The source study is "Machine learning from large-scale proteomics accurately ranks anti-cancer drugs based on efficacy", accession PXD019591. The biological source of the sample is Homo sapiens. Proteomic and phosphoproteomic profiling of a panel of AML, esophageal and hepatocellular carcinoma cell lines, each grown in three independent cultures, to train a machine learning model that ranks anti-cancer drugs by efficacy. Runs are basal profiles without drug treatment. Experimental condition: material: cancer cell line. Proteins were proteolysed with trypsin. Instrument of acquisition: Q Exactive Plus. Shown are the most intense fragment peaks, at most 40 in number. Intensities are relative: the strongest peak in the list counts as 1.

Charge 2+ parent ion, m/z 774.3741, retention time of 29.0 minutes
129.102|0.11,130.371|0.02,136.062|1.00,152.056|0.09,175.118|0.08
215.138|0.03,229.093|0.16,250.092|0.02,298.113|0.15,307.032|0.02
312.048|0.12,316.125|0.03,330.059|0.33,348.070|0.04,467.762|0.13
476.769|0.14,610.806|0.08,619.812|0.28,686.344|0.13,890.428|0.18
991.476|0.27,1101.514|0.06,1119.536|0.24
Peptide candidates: {"NNSLQTATENTQAR": 0.90}
Mods: none; Formula: C60H102N22O26; Precursor error: +0.1 ppm; Bonds covered: 6 of 13; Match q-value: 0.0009; Stretches of unproven order: A7-A13
Fragment annotation: 991.476 y9, 1119.536 y10, 890.428 y8, 229.093 b2, 298.113 b3-H2O, 175.118 y1, 1101.514 y10-H2O, 316.125 b3